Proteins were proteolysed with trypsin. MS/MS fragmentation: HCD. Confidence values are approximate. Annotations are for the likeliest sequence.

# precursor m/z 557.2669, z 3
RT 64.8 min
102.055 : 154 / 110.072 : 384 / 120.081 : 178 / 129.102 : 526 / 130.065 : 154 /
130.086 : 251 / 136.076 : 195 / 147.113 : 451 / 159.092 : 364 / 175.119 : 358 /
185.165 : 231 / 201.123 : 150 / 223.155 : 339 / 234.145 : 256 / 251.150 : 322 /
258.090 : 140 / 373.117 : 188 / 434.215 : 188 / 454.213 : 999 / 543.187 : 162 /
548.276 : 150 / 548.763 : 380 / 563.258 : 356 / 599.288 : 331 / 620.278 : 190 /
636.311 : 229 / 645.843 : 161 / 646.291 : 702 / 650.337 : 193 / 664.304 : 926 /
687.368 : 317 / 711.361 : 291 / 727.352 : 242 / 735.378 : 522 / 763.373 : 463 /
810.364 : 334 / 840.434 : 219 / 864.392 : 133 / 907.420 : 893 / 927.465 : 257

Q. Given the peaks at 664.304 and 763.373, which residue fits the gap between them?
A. The step is 99.069; valine (V) has residue mass 99.068 and matches it.

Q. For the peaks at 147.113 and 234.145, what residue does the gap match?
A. Gap 87.032: serine (S), residue mass 87.032.

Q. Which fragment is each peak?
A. y_1 at 147.113 | y_2 at 234.145 | y_6 at 650.337 | y_7 at 810.364 | y_8 at 907.420 | y_8++ at 454.213 | b_3 at 434.215 | b_4 at 563.258 | b_5 at 664.304 | b_6 at 763.373 | y_1-H2O at 129.102 | y_1-NH3 at 130.086 | b_5-H2O at 646.291 | a_5 at 636.311 | a_6 at 735.378 | internal TV at 201.123 | internal PC[Carbamidomethyl] at 258.090 | internal PC[Carbamidomethyl]D at 373.117 | imm. E at 102.055 | imm. Y at 136.076

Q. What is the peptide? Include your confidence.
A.
  RNYETVPC[Carbamidomethyl]DSTISK (confident, 99%)

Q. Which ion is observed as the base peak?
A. The peak at m/z 454.213 is y_8++: the last 8 residues (PCDSTISK), charge 2+.